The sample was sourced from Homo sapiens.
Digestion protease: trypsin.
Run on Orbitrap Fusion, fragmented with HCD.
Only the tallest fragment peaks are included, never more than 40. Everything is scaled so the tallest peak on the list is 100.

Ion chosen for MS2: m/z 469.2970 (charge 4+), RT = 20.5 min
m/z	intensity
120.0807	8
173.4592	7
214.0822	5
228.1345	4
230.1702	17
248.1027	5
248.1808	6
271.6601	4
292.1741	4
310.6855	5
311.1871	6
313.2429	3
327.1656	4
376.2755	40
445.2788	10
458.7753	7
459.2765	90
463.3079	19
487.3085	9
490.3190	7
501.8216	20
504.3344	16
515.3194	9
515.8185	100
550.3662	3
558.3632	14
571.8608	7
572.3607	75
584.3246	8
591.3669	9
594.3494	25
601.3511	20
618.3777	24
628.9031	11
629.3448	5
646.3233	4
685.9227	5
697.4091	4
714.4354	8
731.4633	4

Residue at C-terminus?
Lysine, symbol K.

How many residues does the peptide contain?
Residues: 10.

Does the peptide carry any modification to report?
Yes. Modification entry: a TMT 6/10/11-plex tag on the N-terminus, a TMT 6/10/11-plex tag on K2 and a TMT 6/10/11-plex tag on K10.

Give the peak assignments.
  228.1345 internal-LN
  230.1702 cleaved tag
  376.2755 y1
  459.2765 b4²⁺
  487.3085 y2-NH3
  504.3344 y2
  515.8185 b5²⁺
  572.3607 b6²⁺
  601.3511 y3-NH3
  618.3777 y3
  628.9031 b7²⁺
  685.9227 b8²⁺
  714.4354 y4-NH3
  731.4633 y4

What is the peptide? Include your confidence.
[TMT6plex]-NK[TMT6plex]SEILLNQK[TMT6plex], firm, 99%

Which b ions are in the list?
b4, b5, b6, b7 and b8.

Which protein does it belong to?
Cilia- and flagella-associated protein 276 (CFAP276, Q5T5A4), residues 89 to 98.